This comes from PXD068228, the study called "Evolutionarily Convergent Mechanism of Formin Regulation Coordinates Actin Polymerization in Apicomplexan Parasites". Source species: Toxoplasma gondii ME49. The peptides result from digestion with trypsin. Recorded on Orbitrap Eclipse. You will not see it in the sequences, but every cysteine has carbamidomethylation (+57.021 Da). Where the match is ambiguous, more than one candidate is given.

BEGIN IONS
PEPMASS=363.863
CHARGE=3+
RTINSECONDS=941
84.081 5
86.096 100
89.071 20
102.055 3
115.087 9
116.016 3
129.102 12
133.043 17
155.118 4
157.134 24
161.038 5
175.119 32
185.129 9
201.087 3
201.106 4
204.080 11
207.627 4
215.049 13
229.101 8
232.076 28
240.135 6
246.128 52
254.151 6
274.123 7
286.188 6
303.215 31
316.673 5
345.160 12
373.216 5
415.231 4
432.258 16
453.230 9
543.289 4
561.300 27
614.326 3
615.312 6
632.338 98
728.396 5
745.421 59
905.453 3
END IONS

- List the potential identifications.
  LACLAEEKR
Reliability: 0.99
Alternative assignments: -

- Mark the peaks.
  {"84.08": "Imm-K-NH3", "86.10": "Imm-L/I", "102.06": "Imm-E", "133.04": "Imm-C(cam)", "157.13": "a2", "175.12": "y1", "185.13": "b2", "201.09": "AE internal", "204.08": "AC-CO internal", "207.63": "y3-H2O++", "232.08": "AC internal", "246.13": "CL-CO internal", "274.12": "CL internal", "286.19": "y2-NH3", "303.22": "y2", "316.67": "y5++", "345.16": "b3", "373.22": "y6++", "415.23": "y3-NH3", "432.26": "y3", "453.23": "y7++", "543.29": "y4-H2O", "561.30": "y4", "614.33": "y5-H2O", "615.31": "y5-NH3", "632.34": "y5", "728.40": "y6-NH3", "745.42": "y6", "905.45": "y7"}